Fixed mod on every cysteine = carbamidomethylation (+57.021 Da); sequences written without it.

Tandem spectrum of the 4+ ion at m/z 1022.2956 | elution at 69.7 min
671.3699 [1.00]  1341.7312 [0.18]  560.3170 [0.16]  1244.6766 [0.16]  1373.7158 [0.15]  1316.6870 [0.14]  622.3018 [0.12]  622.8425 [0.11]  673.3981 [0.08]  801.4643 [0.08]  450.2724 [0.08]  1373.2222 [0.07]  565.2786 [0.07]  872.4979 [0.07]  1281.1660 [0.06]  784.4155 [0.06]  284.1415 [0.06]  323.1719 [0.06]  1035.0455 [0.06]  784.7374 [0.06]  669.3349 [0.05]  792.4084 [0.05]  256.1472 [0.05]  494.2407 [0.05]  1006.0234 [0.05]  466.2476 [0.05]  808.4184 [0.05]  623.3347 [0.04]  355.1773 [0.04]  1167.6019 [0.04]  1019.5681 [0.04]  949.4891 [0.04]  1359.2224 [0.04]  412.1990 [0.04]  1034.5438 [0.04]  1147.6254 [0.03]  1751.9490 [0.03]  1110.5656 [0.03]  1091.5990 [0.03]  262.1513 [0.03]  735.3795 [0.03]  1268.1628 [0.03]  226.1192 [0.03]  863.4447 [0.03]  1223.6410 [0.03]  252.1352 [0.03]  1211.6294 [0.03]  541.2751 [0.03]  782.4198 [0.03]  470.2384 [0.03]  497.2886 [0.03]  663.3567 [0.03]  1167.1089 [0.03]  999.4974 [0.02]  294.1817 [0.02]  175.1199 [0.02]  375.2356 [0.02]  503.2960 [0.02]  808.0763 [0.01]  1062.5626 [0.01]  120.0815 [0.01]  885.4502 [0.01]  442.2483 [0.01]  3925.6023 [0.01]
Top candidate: [Gln->pyro-Glu]-QVPWAGIGAMPALHTLNLDHNLIDALPPGAFAQLGQLSR
Confidence in the match: 99%
Mass error: +5.5 ppm | Matched intensity: 79% | Cleavages seen: 23 of 38 | Source protein: Leucine-rich repeat and fibronectin type-III domain-containing protein 4 (LRFN4, Q6PJG9) | Location: 159-197 | Stretches of unproven order: Q1-W4, M10-N21, G29-A30
Identified fragments:
mz,ion
175.1199,y1
262.1513,y2
375.2356,y3
503.2960,y4
560.3170,y5
673.3981,y6
801.4643,y7
872.4979,y8
1019.5681,y9
1147.6254,y11
1244.6766,y12
622.8425,y12^2
1341.7312,y13
671.3699,y13^2
494.2407,b4
565.2786,b5
622.3018,b6
735.3795,b7
792.4084,b8
863.4447,b9
1110.5656,b21^2
1167.1089,b22^2
1223.6410,b23^2
1281.1660,b24^2
1316.6870,b25^2
1373.2222,b26^2
466.2476,a4
226.1192,internal-PGA
252.1352,internal-PPG
256.1472,internal-PW-CO
284.1415,internal-PW
323.1719,internal-PPGA
355.1773,internal-PWA
412.1990,internal-PWAG
470.2384,internal-PPGAF
541.2751,internal-PPGAFA
120.0815,F immonium
1167.6019,b22^2 iso1
1373.7158,b26^2 iso1

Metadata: The biological material was derived from Homo sapiens. Proteolytic enzyme: trypsin. The peptide ions were fragmented by HCD.